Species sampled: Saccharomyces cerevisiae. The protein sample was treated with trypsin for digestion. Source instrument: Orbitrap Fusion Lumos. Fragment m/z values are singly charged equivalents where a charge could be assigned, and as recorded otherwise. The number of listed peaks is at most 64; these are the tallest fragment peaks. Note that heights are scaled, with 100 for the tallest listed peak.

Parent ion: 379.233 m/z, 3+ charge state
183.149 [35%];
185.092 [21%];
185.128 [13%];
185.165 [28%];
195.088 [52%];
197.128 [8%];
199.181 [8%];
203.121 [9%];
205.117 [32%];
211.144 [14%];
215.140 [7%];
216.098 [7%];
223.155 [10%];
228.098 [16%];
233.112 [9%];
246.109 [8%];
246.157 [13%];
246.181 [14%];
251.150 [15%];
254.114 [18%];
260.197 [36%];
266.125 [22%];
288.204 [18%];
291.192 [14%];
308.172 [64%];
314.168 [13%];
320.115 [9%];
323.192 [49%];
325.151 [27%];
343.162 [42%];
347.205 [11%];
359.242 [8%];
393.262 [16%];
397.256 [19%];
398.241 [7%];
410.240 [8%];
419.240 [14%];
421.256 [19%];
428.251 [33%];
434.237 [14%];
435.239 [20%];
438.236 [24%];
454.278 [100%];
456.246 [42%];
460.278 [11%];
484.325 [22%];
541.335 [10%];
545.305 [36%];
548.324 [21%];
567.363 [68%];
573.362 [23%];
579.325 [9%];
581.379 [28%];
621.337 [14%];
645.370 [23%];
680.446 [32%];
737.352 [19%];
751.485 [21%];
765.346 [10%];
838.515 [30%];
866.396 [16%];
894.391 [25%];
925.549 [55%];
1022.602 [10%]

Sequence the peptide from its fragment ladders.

Neutral precursor mass: 1134.677 Da, from m/z 379.233 at charge 3+.

Stepping through the y ions from the C-terminus, beginning from water plus a proton (19.018):
y2 260.197: +241.179 = possibly K + L/I
y3 397.256: +137.059 = H
y4 454.278: +57.022 = G
y5 567.363: +113.085 = L/I
y6 680.446: +113.083 = L/I
y7 751.485: +71.039 = A
y8 838.515: +87.030 = S
y9 925.549: +87.034 = S
y10 1022.602: +97.053 = P
The whole peptide (MH+) lies 113.08 above the last y ion, matching L/I

b ladder, starting at 1.007 for a proton, read from the N-terminus:
b2 211.144: +210.137 = possibly L/I + P
b(n) 456.246: +245.102 = possibly M + N

Result: LPSSALLGH[gap 241.179], incomplete where a mass is shown. Each L may be isoleucine.

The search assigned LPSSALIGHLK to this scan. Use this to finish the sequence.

241.179: LK, 241.179 by calculation
Total: 1134.676 Da calculated, 1134.677 Da from the precursor.

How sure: 0.99
Peak annotations: 454.278 = y4 | 567.363 = y5 | 308.172 = internal IGH | 925.549 = y9 | 456.246 = b5 | 343.162 = internal PSSA | 260.197 = y2 | 183.149 = a2 | 428.251 = a5 | 680.446 = y6 | 838.515 = y8 | 438.236 = b5-18 | 751.485 = y7 | 397.256 = y3 | 421.256 = internal LIGH | 228.098 = internal SSA-18 | 211.144 = b2 | 1022.602 = y10 | 246.109 = internal SSA